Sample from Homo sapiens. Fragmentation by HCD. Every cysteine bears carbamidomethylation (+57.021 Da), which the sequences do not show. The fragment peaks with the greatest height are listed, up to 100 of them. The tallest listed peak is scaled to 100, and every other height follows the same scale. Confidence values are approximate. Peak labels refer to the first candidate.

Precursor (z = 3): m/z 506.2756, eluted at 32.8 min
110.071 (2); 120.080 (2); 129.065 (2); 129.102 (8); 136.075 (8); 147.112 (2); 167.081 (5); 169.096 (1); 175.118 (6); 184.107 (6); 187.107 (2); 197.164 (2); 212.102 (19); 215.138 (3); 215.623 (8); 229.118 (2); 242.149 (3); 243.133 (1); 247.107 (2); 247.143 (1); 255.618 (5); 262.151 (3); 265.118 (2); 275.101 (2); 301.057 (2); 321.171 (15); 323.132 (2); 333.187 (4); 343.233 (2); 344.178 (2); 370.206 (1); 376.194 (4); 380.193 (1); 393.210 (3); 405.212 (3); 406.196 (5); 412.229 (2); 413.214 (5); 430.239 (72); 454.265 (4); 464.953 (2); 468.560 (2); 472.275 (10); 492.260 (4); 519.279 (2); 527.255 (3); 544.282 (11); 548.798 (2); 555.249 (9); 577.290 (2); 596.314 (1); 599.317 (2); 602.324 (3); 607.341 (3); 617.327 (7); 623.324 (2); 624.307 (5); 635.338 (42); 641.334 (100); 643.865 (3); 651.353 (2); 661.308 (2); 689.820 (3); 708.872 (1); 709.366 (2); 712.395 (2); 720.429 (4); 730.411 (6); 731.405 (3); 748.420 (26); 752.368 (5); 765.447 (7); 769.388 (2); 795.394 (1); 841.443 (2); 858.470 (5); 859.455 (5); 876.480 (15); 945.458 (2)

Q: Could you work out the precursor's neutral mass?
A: Take the m/z, subtract 1.00728, multiply what remains by 3, and you get 1515.805 Da.

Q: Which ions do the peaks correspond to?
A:
ion	m/z
immonium Y	136.08
internal PA	169.10
y1	175.12
internal PN-CO	184.11
internal PN	212.10
internal TI	215.14
y4(2+)	215.62
internal LQ	242.15
internal IE	243.13
y2	262.15
y6(2+)	321.17
y3	333.19
b3	343.23
internal TIE	344.18
y7-H2O(2+)	376.19
internal PNPA	380.19
internal YLQ	405.21
internal IEY	406.20
y4-H2O	412.23
y4-NH3	413.21
y4	430.24
b4-H2O	454.27
b4	472.28
internal IEYL	519.28
y5-NH3	527.26
y5	544.28
a5	607.34
b5-H2O	617.33
y6-H2O	623.32
y6-NH3	624.31
b5	635.34
y6	641.33
a6	720.43
b6-H2O	730.41
b6	748.42
y7-NH3	752.37
y7	769.39
b7-H2O	858.47
b7-NH3	859.46
b7	876.48

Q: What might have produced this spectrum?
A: KTIEYLQPNPASR
P(correct): 99%

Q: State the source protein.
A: Endophilin-A1 (SH3GL2, Q99962), residues 53 to 65.

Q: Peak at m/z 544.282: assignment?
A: m/z 544.282 represents y5, namely the last 5 residues (NPASR), charge 1+.

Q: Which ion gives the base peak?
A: Peak m/z 641.334 -> y6: the last 6 residues (PNPASR), charge 1+.

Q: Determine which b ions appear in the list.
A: b3, b4, b5, b6 and b7.